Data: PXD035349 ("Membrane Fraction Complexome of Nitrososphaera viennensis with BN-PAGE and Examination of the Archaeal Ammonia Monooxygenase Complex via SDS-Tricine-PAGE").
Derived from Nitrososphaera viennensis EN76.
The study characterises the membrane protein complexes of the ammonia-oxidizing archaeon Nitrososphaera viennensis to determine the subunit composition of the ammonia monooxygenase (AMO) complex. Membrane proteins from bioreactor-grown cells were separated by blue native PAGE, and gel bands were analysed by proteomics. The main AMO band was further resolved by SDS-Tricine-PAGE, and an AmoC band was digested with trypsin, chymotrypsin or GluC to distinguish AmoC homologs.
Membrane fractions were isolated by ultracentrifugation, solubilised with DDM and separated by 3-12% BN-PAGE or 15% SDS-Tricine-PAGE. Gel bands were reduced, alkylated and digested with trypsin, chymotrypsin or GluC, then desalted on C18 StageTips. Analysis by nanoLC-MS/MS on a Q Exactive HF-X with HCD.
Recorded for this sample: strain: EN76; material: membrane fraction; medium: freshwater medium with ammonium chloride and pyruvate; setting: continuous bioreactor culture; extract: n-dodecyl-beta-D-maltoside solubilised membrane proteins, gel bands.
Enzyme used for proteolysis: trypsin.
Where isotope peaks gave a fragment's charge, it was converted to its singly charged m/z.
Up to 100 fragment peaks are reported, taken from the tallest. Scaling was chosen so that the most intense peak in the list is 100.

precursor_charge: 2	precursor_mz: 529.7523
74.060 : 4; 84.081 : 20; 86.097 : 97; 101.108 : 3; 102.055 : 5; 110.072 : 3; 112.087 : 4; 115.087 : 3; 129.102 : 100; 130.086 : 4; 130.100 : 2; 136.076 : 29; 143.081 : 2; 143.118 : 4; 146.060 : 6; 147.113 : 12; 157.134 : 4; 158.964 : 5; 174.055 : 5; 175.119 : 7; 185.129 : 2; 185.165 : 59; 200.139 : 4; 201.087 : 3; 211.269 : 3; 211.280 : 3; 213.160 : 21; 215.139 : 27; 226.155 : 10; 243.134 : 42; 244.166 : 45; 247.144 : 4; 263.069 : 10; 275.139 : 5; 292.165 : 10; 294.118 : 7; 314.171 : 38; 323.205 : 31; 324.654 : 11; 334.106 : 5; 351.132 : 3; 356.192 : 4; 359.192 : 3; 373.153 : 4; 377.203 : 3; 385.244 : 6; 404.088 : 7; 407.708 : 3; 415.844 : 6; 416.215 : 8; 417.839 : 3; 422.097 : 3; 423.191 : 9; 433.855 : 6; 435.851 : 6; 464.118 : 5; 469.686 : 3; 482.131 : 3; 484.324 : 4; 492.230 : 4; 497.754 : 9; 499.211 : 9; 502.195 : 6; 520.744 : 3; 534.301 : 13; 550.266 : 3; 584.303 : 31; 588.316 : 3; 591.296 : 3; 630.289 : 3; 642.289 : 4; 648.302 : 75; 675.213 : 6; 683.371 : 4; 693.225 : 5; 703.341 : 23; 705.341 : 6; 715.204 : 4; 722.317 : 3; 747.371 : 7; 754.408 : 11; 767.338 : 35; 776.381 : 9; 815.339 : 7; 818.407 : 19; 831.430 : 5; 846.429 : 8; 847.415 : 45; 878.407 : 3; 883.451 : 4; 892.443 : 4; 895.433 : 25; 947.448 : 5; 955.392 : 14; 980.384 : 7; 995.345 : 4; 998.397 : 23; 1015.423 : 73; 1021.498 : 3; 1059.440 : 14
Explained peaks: 147.113 (y1 +K) | 244.166 (y2 +P) | 767.338 (y6) | 895.433 (y7 +K) | 292.165 (b2 +YK) | 815.339 (b6) | 129.102 (y1-18) | 130.086 (y1-17) | 226.155 (y2-18) | 588.316 (y5-64) | 703.341 (y6-64) | 831.430 (y7-64) | 878.407 (y7-17) | 275.139 (b2-17) | 497.754 (precursor-64^2) | 520.744 (precursor-18^2) | 84.081 (immonium K-17) | 101.108 (immonium K) | 136.076 (immonium Y)
Top candidate: YKDM[Oxidation]AW[Trp->Kynurenin]PK, 40%
Precursor neutral mass: 1057.490 Da